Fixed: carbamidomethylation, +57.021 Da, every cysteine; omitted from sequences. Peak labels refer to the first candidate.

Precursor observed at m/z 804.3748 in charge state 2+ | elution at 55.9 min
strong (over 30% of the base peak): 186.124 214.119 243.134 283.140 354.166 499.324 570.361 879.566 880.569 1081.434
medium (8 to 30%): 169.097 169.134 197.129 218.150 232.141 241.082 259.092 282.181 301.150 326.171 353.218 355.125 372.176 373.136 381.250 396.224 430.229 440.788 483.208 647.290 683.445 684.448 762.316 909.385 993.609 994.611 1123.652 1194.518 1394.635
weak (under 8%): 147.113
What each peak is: {"y(2)": 232.14, "y(5)": 647.29, "y(6)": 762.32, "y(7)": 909.39, "y(9)": 1081.43, "y(10)": 1194.52, "y(12)": 1394.64, "b(2)": 214.12, "b(3)": 301.15, "b(3)-H2O": 283.14, "b(4)-H2O": 396.22, "a(2)": 186.12}
Call: NVSILGDFN(+0.98)NWDGR 95%
Modified residues: deamidation on N9
Chemical formula: C70H102N20O24
Calculated mass: 1606.7376 Da
Precursor error: -1.6 ppm
Share of listed intensity explained: 29%
Backbone bonds with an ion: 8 of 13
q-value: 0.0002
Protein's organism: Synechocystis sp.
Observed mass: 1606.735 Da
Order taken from the database: N1-V2, G6-D7, N10-D12, G13-R14

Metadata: The biological material was derived from Synechocystis sp. PCC 6803 substr. GT-I. The sample: strain: PCC 6803 substrain GT-I; material: cells; medium: BG-11; setting: turbidostat photobioreactor, artificial day-night light regime, 7% CO2. Digestion protease: trypsin. Fragment spectra were generated by HCD and measured on Q Exactive HF.